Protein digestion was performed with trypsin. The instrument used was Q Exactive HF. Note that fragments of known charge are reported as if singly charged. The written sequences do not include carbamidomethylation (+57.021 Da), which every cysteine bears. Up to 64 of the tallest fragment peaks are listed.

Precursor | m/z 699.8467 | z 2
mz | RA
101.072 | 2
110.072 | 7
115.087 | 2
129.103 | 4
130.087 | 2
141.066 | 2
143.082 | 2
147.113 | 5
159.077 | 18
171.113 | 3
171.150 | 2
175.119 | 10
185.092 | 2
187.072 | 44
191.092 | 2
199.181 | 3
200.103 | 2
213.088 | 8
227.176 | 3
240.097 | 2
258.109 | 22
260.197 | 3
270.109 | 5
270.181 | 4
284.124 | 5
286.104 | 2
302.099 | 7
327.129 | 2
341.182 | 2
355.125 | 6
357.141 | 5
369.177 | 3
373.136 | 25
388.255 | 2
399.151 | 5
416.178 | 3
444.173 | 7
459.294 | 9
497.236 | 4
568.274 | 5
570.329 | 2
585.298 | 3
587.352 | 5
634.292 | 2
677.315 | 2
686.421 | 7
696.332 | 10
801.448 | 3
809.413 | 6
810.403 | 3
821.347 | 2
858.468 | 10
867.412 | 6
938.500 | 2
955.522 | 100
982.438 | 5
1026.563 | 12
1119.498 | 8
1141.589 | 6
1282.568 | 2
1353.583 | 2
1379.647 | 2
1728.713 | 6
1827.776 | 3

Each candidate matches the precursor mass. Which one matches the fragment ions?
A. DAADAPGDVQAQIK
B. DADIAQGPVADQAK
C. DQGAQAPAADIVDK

A, sequence DAADAPGDVQAQIK.

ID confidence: 0.99
Fragment matches:
m/z 101.072: Imm-Q
m/z 115.087: int AA-CO
m/z 129.103: y1-H2O
m/z 130.087: y1-NH3
m/z 143.082: int AA
m/z 147.113: y1
m/z 159.077: a2
m/z 187.072: b2
m/z 200.103: int QA
m/z 240.097: b3-H2O
m/z 258.109: b3
m/z 260.197: y2
m/z 270.109: int PGD
m/z 284.124: int DAP
m/z 355.125: b4-H2O
m/z 369.177: int PGDV
m/z 373.136: b4
m/z 388.255: y3
m/z 416.178: a5
m/z 444.173: b5
m/z 459.294: y4
m/z 497.236: int PGDVQ
m/z 568.274: int PGDVQA
m/z 570.329: y5-NH3
m/z 587.352: y5
m/z 686.421: y6
m/z 801.448: y7
m/z 858.468: y8
m/z 938.500: y9-NH3
m/z 955.522: y9
m/z 1026.563: y10
m/z 1141.589: y11